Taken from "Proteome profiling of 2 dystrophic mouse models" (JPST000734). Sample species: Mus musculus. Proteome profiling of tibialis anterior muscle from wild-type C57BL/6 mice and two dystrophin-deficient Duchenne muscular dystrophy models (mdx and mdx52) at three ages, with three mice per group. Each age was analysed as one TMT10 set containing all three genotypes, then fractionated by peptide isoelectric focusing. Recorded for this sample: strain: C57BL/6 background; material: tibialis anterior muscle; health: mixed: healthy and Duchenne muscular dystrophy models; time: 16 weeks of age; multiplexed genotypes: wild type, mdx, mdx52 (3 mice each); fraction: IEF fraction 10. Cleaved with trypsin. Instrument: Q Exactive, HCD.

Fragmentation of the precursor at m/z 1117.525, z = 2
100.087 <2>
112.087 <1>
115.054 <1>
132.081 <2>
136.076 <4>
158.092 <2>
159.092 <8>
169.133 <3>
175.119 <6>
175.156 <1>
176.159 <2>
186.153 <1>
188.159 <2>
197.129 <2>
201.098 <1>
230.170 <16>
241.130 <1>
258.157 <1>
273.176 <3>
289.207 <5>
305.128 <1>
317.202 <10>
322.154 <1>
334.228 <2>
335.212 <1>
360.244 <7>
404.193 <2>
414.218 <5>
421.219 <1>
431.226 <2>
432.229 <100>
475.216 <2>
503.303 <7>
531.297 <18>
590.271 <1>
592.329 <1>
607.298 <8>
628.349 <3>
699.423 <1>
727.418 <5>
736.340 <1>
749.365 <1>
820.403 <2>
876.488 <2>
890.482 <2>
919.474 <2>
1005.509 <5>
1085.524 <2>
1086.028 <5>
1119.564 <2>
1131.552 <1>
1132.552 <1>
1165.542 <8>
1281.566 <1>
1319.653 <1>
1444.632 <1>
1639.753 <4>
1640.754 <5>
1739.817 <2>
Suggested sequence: (+229.16)-SDVPVYDGSWVEWYM(+15.99)R
Confidence in the match: almost certain
Chemical formula: C100[13C]4H145N22[15N]O30S | Intensity explained: 82% | Bond coverage: 9 of 15 | Source protein: 3-mercaptopyruvate sulfurtransferase (Mpst, Q99J99) | Location: 267-282 | Species: Mus musculus
Ions assigned:
mz,ion
432.229,b2
531.297,b3
230.170,intact tag
317.202,b1
1165.542,y9-CH4SO
159.092,imm. W
607.298,y4-CH4SO
503.303,a3
175.119,y1
414.218,b2-H2O
289.207,a1
1640.754,y13-CH4SO iso1
727.418,b5
1005.509,b7
1639.753,y13-CH4SO
136.076,imm. Y
628.349,b4
169.133,int(VP-CO)
158.092,y1-NH3
890.482,b6
475.216,int(PVYD)
1085.524,parent-CH4SO++
197.129,int(VP)
258.157,y2-CH4SO
112.087,imm. R-NH3
322.154,y2
736.340,y5-CH4SO
1132.552,b9-H2O iso1
421.219,y3-CH4SO
699.423,a5
305.128,y2-NH3
1131.552,b9-H2O